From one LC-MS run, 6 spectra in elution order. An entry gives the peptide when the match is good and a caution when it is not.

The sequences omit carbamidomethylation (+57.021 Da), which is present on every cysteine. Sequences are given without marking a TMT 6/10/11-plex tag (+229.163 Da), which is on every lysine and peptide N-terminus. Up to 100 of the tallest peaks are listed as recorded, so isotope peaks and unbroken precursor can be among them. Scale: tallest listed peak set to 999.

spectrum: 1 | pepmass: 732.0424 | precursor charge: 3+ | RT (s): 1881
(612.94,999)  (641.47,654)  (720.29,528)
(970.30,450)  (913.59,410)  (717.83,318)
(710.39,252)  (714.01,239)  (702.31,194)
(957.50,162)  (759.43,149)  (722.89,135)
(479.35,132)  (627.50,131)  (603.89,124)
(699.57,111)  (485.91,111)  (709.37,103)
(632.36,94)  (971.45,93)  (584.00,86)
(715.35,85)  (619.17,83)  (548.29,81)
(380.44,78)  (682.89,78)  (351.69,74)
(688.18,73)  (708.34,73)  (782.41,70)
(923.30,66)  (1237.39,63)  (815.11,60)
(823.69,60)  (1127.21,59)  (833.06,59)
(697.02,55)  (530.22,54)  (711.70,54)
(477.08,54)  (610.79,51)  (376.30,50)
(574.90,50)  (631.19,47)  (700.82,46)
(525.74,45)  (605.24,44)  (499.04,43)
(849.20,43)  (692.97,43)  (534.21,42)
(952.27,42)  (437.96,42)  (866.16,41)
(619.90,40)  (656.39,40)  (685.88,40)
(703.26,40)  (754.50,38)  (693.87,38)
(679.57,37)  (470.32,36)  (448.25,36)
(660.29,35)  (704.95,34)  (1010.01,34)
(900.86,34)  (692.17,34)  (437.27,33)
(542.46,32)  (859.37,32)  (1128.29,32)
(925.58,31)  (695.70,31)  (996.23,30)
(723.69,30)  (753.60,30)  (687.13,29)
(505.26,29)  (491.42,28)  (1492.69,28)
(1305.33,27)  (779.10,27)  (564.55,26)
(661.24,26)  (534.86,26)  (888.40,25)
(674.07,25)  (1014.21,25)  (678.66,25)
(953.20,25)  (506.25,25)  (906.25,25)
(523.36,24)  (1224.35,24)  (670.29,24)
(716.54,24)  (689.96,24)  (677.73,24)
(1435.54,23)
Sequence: NGETGPQGPP[+15.9949]GPTGPGGDK
Assignment confidence: fairly high
Formula: C87[13C]8H150N24[15N]2O33 | Calculated mass: 2193.1068 Da
Peak assignments:
mz,ion
376.30,y1
479.35,y8++
485.91,b8++
491.42,y2
530.22,b3
534.21,b9++
548.29,y3
603.89,y11-H2O++
605.24,y4
612.94,y11++
619.17,b11++
632.36,y12-H2O++
641.47,y12++
670.29,b5-H2O
702.31,y5
703.26,y5 M+1
709.37,b13-H2O++
759.43,y6
782.41,y15++
833.06,y16++
913.59,b7
957.50,y8
970.30,b8
971.45,b8 M+1
1492.69,b14

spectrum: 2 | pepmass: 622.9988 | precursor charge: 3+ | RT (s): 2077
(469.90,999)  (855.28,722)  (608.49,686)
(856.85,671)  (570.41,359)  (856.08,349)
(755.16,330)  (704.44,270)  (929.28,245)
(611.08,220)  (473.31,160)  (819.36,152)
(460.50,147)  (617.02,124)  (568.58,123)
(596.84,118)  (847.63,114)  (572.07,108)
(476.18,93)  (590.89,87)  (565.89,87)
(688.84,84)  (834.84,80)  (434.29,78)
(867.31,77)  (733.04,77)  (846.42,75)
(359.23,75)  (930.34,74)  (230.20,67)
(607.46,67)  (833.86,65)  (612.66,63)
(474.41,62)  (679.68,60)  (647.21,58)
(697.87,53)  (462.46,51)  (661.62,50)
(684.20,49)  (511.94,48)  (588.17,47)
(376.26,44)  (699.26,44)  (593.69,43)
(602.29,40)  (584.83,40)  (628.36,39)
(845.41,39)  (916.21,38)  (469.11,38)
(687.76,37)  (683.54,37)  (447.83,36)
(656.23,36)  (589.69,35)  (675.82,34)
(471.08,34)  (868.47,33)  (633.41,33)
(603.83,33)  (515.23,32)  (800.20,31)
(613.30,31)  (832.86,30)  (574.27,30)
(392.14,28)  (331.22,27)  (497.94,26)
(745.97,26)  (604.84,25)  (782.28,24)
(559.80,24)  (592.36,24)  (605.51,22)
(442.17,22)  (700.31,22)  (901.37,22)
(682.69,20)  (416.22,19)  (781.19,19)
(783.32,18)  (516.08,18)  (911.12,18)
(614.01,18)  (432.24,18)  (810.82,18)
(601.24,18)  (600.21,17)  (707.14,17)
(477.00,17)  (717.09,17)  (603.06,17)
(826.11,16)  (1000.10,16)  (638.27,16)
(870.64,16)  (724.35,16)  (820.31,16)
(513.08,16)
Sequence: unidentified

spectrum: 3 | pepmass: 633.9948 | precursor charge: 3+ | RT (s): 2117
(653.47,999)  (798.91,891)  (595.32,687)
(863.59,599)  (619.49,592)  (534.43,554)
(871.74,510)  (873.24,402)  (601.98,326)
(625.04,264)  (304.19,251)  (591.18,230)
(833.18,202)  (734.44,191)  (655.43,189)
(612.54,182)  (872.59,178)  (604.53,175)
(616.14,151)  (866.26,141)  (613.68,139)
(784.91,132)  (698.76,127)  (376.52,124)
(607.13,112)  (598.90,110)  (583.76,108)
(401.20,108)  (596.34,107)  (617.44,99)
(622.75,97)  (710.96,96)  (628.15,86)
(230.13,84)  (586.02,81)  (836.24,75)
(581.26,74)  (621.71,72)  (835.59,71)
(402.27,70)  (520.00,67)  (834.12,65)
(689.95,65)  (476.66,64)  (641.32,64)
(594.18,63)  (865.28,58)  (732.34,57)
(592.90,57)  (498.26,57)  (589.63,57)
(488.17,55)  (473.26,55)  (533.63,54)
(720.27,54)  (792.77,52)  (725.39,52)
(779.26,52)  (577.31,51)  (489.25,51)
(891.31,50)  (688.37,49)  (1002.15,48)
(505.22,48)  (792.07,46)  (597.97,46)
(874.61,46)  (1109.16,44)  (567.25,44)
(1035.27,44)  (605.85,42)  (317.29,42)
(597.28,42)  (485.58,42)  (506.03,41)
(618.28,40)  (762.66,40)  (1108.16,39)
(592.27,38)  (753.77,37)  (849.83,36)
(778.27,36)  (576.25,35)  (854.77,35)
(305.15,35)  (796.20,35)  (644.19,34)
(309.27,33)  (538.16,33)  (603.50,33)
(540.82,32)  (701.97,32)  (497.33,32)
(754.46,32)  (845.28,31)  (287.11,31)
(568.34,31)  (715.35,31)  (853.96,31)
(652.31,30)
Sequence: SYN[+0.9840]KDLESAEER
Assignment confidence: high
Formula: C75[13C]8H132N18[15N]2O30 | Calculated mass: 1898.9627 Da | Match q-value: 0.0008
Peak assignments:
mz,ion
304.19,y2
317.29,b1
534.43,b5++
567.25,a3
591.18,y5
592.27,y5 M+1
595.32,b3
596.34,b3 M+1
628.15,precursor-H2O+++
653.47,y9++
655.43,b7++
698.76,b8++
710.96,y10++
720.27,y6
734.44,b9++
798.91,b10++
833.18,y7
834.12,y7 M+1
863.59,b11++

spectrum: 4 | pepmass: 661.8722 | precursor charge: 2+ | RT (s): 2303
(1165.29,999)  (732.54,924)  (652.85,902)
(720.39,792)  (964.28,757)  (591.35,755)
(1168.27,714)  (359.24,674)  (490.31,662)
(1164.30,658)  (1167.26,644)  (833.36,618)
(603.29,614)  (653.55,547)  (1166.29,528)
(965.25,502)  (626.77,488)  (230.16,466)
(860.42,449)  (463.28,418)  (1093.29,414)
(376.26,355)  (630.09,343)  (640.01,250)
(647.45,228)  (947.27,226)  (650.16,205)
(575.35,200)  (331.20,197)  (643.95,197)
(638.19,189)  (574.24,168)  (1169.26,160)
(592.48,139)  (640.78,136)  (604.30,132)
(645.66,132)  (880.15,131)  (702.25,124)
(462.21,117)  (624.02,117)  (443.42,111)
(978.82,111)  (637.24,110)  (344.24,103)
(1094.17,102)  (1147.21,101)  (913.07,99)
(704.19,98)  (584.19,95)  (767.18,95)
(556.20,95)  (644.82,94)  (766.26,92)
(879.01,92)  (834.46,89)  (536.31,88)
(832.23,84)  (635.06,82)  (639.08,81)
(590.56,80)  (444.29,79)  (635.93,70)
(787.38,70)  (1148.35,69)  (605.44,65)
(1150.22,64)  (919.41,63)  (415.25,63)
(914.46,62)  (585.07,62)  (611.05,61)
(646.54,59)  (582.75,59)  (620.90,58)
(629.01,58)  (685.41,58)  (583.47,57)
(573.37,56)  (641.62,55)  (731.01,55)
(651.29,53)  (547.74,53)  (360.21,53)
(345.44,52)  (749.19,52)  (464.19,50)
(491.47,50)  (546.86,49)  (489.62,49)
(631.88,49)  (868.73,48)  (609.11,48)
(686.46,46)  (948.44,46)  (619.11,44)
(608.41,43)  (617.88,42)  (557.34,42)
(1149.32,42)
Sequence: EMLQ[+0.9840]QSK
Assignment confidence: fairly high
Formula: C51[13C]8H101N11[15N]2O18S | Calculated mass: 1321.7317 Da | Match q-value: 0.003
Peak assignments:
mz,ion
331.20,a1
359.24,b1
360.21,b1 M+1
376.26,y1
462.21,a2
463.28,y2
464.19,y2 M+1
490.31,b2
491.47,b2 M+1
573.37,y3-H2O
574.24,y3-NH3
575.35,a3
591.35,y3
592.48,y3 M+1
603.29,b3
604.30,b3 M+1
652.85,precursor-H2O++
720.39,y4
833.36,y5
834.46,y5 M+1
860.42,b5
919.41,a6

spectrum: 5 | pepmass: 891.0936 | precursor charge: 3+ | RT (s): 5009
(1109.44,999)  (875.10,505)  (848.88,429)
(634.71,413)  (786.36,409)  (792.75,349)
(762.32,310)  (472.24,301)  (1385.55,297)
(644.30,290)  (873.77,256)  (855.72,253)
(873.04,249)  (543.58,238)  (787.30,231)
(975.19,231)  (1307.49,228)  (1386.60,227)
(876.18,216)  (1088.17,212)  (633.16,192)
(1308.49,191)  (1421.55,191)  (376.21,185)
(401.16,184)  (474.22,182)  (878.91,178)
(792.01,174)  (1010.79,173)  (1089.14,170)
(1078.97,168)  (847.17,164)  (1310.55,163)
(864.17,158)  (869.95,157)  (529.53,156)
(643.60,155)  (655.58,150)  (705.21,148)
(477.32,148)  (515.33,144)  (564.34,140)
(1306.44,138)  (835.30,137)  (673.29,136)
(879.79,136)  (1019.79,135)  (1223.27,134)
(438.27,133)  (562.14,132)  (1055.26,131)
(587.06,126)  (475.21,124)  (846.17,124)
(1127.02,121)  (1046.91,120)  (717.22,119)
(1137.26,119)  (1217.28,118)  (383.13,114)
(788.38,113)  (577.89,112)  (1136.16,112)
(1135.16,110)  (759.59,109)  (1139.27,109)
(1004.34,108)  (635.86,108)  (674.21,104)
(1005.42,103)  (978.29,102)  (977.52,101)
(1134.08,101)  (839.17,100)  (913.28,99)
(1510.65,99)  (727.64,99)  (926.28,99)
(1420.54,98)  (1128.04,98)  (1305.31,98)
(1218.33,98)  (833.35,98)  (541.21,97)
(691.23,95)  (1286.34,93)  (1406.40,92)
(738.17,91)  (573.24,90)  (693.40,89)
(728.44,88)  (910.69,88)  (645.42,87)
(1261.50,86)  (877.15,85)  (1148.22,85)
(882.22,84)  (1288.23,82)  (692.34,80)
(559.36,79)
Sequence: TCCSHPLSNPAELEESDALGVR
Assignment confidence: high
Formula: C107[13C]4H180N31[15N]O40S2 | Calculated mass: 2670.2581 Da | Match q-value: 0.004
Peak assignments:
mz,ion
643.60,b9++
693.40,y13++
717.22,y7
727.64,b11++ or y20+++
738.17,b4
792.75,b12++
846.17,y8
848.88,b13++
875.10,b5
876.18,b5 M+1
913.28,b14++
975.19,y9
1010.79,y19++
1078.97,b17++
1088.17,y10
1089.14,y10 M+1
1217.28,y11
1218.33,y11 M+1
1286.34,b9
1385.55,y13
1386.60,y13 M+1

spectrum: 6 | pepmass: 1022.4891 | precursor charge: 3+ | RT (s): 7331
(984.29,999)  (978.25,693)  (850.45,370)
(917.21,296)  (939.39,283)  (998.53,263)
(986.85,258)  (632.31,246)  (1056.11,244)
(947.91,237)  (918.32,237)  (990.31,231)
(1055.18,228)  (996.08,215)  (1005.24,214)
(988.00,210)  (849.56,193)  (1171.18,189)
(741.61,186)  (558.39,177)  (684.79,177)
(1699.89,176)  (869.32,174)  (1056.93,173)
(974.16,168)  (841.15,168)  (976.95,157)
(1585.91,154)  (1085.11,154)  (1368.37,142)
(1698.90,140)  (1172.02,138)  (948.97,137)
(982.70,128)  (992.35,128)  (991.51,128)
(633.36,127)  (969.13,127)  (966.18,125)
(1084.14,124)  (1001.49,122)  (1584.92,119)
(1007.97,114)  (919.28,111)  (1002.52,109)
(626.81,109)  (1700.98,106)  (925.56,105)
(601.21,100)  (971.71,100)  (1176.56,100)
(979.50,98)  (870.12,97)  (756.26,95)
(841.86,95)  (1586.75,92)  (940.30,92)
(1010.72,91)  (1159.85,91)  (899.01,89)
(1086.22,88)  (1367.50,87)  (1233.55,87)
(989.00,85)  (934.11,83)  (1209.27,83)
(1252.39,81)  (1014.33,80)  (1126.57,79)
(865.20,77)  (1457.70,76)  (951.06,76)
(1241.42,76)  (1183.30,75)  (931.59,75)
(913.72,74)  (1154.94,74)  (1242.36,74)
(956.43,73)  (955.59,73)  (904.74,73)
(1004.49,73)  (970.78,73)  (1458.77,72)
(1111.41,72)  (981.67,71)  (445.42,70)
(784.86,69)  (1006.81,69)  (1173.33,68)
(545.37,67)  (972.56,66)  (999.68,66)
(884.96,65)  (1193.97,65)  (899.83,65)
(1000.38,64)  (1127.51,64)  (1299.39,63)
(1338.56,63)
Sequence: SQLPTLEQDGGTQNPVSS[+79.9663]PGMSQELR
Assignment confidence: medium
Runners-up: SQLPTLEQDGGTQNPVS[+79.9663]SPGMSQELR - very low
Peak assignments for the leading candidate:
mz,ion
545.37,y4
558.39,b3
632.31,y5
633.36,y5 M+1
741.61,y13++
756.26,b5
869.32,b6
917.21,y8
947.91,b16++
998.53,b7
999.68,b7 M+1
1126.57,b8
1127.51,b8 M+1
1171.18,y10
1172.02,y10 M+1
1241.42,b9
1242.36,b9 M+1
1338.56,b11-NH3
1367.50,y12
1698.90,b14
1699.89,b14 M+1

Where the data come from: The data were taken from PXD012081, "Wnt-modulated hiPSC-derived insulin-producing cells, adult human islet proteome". The sample material stems from Homo sapiens. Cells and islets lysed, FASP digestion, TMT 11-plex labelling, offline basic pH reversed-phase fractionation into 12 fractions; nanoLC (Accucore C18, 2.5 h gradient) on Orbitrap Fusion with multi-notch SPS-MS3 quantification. Sample details: run type: fraction series; material: hiPSC-derived pancreatic endocrine cells and adult pancreatic islets (mixed in TMT pool); extract: basic pH reversed-phase peptide fraction. Protein cleavage by trypsin. Note that the data were acquired on Orbitrap Fusion with CID fragmentation. Fragment masses are of low resolution, good to about 0.5 m/z.